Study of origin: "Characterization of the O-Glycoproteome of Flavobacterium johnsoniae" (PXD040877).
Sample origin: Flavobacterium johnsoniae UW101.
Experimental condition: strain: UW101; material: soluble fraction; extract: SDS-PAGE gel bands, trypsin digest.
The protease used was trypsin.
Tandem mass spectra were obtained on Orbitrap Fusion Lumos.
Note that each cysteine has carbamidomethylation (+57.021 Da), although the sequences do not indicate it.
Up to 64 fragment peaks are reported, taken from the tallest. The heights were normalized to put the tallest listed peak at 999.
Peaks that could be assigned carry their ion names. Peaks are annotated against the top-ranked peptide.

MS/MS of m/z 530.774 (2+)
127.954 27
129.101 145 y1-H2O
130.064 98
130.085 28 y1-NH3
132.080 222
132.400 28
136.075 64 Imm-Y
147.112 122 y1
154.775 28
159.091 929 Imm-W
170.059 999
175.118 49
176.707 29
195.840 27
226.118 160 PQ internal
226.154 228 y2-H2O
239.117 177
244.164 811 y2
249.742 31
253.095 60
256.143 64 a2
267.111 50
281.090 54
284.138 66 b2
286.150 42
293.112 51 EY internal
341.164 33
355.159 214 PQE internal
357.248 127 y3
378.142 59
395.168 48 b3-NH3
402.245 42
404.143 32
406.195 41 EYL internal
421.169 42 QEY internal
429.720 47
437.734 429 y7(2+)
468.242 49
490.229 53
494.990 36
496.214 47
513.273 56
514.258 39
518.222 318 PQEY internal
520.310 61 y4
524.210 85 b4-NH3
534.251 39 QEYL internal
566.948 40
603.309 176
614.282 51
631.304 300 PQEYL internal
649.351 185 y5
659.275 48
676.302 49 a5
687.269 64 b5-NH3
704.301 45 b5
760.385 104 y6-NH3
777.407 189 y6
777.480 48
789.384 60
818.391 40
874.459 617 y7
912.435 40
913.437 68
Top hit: WPQEYLPK
Estimated confidence: very high, 99%
Competing matches: -
Mods: none; Monoisotopic mass: 1059.5389 Da; Share of listed intensity explained: 65%; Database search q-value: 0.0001; Protein: Cysteine synthase (cysM, A5FGY3); Position in protein: 214-221; Observed mass: 1059.533 Da; Order not fixed by the main ion series: none